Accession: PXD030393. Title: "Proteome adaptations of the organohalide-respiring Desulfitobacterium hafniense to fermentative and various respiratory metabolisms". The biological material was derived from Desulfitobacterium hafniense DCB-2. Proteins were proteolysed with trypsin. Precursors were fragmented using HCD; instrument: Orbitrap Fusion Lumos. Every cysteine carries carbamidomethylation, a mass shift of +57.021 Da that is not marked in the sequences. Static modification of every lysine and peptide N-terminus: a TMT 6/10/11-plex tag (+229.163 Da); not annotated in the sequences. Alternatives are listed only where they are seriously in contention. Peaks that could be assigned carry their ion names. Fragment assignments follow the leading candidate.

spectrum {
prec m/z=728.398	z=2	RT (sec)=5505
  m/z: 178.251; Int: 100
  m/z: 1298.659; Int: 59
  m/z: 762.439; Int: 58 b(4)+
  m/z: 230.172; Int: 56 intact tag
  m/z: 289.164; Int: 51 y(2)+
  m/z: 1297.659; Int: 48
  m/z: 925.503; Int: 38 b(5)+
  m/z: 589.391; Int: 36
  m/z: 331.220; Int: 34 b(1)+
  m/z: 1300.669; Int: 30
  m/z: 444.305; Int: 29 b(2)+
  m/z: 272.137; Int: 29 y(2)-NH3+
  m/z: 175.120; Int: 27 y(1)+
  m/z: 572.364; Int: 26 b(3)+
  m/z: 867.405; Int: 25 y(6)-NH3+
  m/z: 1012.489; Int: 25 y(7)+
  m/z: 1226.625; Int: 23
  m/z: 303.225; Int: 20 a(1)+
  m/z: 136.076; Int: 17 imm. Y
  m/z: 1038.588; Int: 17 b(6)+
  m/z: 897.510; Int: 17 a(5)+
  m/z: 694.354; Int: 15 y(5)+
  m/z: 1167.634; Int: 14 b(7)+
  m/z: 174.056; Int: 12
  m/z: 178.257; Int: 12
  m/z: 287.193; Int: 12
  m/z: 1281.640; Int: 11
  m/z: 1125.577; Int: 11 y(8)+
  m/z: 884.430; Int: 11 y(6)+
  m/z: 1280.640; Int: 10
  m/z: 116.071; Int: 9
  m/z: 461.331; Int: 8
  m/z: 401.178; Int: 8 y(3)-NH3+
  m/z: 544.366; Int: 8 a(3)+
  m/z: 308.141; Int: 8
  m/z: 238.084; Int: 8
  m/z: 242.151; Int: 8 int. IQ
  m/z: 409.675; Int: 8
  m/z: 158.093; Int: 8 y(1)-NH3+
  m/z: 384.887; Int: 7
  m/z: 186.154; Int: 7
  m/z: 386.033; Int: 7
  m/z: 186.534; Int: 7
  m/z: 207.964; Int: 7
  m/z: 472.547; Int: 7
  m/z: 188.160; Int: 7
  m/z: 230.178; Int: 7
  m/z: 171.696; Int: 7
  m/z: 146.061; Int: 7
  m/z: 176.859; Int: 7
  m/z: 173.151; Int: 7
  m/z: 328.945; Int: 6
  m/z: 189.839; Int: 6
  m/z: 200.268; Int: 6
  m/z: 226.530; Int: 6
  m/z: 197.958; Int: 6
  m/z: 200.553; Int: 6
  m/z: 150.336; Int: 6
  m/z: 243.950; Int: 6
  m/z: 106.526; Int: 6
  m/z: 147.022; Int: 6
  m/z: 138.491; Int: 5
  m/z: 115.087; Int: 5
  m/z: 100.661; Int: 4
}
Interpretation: TIQW(kyn)YLENR (0.90)
Theoretical neutral mass: 1454.7721 Da; Explained intensity: 50%; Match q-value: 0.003; Taxon: Desulfitobacterium hafniense; Observed mass: 1454.781 Da; Order not shown by the fragments: none